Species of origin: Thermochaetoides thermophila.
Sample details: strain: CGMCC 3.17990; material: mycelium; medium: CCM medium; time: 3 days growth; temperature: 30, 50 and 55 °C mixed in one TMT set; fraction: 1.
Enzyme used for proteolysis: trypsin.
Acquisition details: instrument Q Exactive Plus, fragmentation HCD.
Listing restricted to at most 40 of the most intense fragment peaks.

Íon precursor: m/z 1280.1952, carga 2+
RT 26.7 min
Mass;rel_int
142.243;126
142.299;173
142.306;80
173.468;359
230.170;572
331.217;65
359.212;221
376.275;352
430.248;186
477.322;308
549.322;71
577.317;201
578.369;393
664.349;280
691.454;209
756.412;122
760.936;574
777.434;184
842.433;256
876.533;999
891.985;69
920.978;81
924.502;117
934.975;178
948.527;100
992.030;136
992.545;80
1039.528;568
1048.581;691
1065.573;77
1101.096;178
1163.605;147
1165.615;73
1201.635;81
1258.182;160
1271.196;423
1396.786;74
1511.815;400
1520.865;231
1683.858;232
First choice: (+229.16)-EAFSLFDK(+229.16)DGDGQITTK(+229.16)
Certainty: 99%
Elemental formula: C106[13C]12H186N23[15N]3O36; Intensity explained: 86%; Bonds covered: 14 of 16; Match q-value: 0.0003; From protein: Calmodulin (CTHT_0067840, G0SGW8); Position in protein: 15-31
Marked peaks: [(876.533, "y6"), (1048.581, "y8"), (760.936, "y10 2+"), (230.170, "whole tag"), (1039.528, "b7"), (1271.196, "precursor-H2O 2+"), (1511.815, "b9"), (578.369, "y3"), (376.275, "y1"), (477.322, "y2"), (664.349, "b4"), (842.433, "b11 2+"), (1683.858, "b11"), (1520.865, "y10"), (359.212, "b1"), (691.454, "y4"), (577.317, "b3"), (430.248, "b2"), (777.434, "b5"), (934.975, "b13 2+"), (1101.096, "y16 2+"), (1163.605, "y9"), (756.412, "b9 2+"), (924.502, "b6"), (948.527, "y13 2+"), (1065.573, "y15 2+"), (1396.786, "b8"), (549.322, "a3"), (891.985, "y12 2+"), (331.217, "a1")]